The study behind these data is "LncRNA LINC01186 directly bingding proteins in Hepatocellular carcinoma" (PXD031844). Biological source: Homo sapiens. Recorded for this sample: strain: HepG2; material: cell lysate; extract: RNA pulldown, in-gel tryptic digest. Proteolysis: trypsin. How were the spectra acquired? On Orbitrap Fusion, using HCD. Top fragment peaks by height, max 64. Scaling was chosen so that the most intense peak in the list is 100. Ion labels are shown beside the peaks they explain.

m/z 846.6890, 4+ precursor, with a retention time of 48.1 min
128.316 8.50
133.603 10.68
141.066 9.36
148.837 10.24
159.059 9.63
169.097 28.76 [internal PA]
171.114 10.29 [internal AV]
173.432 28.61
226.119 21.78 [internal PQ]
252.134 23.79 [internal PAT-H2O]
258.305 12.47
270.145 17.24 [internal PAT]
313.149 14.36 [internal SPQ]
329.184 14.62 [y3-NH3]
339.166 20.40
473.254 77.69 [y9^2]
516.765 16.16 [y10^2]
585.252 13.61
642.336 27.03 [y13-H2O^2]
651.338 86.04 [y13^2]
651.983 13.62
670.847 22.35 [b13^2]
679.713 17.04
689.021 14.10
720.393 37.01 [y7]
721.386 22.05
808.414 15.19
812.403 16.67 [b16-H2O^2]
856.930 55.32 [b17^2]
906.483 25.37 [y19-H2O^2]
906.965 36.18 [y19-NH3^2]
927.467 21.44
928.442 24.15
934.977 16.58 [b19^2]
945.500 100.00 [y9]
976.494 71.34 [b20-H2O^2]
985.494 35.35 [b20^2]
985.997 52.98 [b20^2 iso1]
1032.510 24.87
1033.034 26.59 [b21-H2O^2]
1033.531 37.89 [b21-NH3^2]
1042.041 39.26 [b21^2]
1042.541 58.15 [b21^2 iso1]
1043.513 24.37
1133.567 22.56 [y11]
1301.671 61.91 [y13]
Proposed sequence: ISDGKKQEGPATQVDSAVGTLPATSPQSTSVQAK - high
Mods: none
Elemental formula: C142H239N41O54
Theoretical neutral mass: 3382.7216 Da
Error: +1.6 ppm
Matched intensity: 78%
Cleavages seen: 9 of 33
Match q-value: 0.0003
Neutral mass: 3382.727 Da